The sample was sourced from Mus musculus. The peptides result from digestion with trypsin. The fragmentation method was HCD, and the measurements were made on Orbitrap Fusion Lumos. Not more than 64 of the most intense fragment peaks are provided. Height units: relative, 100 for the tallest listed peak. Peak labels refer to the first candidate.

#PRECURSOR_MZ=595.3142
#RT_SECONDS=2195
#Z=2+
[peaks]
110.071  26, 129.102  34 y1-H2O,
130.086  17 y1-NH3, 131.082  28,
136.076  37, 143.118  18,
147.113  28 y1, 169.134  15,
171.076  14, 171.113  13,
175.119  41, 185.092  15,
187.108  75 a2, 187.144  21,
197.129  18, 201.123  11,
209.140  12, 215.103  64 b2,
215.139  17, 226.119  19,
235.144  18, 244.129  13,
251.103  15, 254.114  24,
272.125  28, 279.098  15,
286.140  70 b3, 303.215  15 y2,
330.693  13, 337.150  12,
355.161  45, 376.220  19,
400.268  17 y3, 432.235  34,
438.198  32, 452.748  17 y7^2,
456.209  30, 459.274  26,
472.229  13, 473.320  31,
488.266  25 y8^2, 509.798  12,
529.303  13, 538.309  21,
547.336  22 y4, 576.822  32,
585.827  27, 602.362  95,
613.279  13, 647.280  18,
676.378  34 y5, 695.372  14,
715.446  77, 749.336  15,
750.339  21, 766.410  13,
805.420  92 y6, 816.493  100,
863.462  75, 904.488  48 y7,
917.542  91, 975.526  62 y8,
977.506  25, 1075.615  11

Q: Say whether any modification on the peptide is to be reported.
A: No modification to report.

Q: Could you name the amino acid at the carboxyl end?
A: The residue is lysine (K).

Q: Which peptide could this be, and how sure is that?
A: {"DVAVEEFPRK": "near certain, 99%"}

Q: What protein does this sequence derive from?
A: Discoidin domain-containing receptor 2 (Ddr2, Q62371), residues 552 to 561.

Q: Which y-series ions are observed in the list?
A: y1, y2, y3, y4, y5, y6, y7 and y8.

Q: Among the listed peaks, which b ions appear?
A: b2 and b3.